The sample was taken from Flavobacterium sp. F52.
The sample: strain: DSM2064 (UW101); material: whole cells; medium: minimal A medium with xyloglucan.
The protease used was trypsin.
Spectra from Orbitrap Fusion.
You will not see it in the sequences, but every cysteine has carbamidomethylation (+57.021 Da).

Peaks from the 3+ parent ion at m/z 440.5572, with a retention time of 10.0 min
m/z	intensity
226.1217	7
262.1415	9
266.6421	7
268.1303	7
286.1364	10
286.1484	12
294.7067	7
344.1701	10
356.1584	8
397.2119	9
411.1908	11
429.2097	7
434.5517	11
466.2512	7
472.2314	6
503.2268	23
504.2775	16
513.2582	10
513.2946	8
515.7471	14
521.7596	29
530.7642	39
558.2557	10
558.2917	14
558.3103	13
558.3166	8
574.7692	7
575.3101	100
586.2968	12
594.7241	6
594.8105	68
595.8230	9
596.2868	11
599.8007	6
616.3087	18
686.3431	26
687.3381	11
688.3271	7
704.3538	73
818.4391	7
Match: MKENIEANKDK (99%)
Molecular formula: C54H94N16O20S | Explained intensity: 67% | Cleavages seen: 7 of 10 | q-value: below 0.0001 | Measured neutral mass: 1318.650 Da | Order not fixed by the main ion series: E3-N4, N8-K9, D10-K11
What each peak is:
- y2, 262.1415
- y6-17(2+), 344.1701
- int. ANKD, 429.2097
- p-18(3+), 434.5517
- b4, 503.2268
- y4, 504.2775
- y9-18(2+), 521.7596
- y9(2+), 530.7642
- y5-17, 558.2917
- y5, 575.3101
- y10-17(2+), 586.2968
- y10(2+), 594.8105
- b5, 616.3087
- y6-18, 686.3431
- y6, 704.3538